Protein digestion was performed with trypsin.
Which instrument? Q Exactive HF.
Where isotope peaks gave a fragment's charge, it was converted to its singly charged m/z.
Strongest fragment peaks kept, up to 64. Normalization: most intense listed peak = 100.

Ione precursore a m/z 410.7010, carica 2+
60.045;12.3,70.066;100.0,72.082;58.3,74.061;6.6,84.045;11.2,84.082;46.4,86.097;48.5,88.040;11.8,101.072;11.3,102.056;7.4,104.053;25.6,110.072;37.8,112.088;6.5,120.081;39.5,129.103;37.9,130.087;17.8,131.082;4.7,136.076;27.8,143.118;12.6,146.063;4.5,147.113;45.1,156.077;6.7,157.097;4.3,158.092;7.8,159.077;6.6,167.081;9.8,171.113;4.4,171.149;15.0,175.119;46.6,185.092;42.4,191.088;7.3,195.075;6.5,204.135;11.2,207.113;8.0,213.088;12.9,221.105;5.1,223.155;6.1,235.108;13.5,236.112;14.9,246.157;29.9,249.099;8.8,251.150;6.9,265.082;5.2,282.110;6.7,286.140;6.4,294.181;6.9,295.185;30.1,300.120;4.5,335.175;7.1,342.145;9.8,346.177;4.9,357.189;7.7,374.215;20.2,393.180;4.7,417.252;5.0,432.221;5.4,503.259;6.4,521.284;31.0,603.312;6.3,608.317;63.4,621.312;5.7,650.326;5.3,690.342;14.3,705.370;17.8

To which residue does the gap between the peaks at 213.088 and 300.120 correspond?
Spacing 87.032 -> serine (S), residue mass 87.032.

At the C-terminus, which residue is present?
Arginine, written R.

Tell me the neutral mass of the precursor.
Neutral mass: 819.387 Da; formula: (m/z − 1.00728) × 2.

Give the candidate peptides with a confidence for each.
* DPSFQAR, probability 99%

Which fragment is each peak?
175.119 y1, 246.157 y2, 374.215 y3, 521.284 y4, 608.317 y5, 705.370 y6, 213.088 b2, 300.120 b3, 158.092 y1-NH3, 357.189 y3-NH3, 195.075 b2-H2O, 282.110 b3-H2O, 88.040 a1, 185.092 a2, 60.045 S immonium, 70.066 P immonium, 84.045 Q-NH3 immonium, 101.072 Q immonium, 112.088 R-NH3 immonium, 120.081 F immonium